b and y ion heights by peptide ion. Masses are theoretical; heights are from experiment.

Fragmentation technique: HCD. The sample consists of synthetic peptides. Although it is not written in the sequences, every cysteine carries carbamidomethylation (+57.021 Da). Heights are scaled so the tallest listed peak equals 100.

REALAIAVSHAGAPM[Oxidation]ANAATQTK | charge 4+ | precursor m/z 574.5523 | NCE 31
147.113 4 y1+
248.160 4 y2+
327.700 1 b6++
357.188 1 b3+
363.219 2 b7++
367.196 1 y7++
376.219 2 y3+
412.753 1 b8++
416.567 1 b13+++
448.918 3 b14+++
470.272 2 b4+
477.267 14 y4+
497.929 4 b15+++
524.758 3 y10++
541.309 11 b5+
548.304 21 y5+
560.317 5 b11++
583.302 8 b18+++
588.828 16 b12++
619.341 18 y6+
624.346 100 b13++
654.393 6 b6+
672.873 1 b14++
725.430 4 b7+
733.384 12 y7+
736.352 2 y15++
746.390 17 b15++
781.909 5 b16++
804.421 9 y8+
824.499 1 b8+
838.930 2 b17++
874.449 2 b18++
911.531 2 b9+

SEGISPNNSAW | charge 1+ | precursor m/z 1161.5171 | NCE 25
474.219 4 b5+
477.209 1 y4+
685.315 5 b7+
688.305 100 y6+
775.337 46 y7+
799.358 9 b8+
886.390 15 b9+
888.421 2 y8+
945.442 11 y9+
957.427 25 b10+

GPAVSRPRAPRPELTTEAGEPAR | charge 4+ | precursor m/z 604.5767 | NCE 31
155.081 9 b2+
175.119 21 y1+
226.119 8 b3+
343.209 50 y3+
382.560 3 b11+++
411.241 6 b8++
457.925 14 b13+++
466.228 3 y9++
495.620 4 b14+++
529.273 33 y5+
562.985 7 b16+++
573.336 3 b11++
600.310 100 y6+
605.999 47 b17+++
616.662 9 y17+++
629.678 19 b18+++
648.685 12 b19+++
691.699 97 b20+++
697.707 13 y19+++
724.050 6 b21+++
730.729 8 y20+++
747.729 14 b22+++
754.409 23 y21+++
762.394 6 y14++
797.913 7 y15++
830.400 6 y8+
931.448 6 y9+
1044.532 6 y10+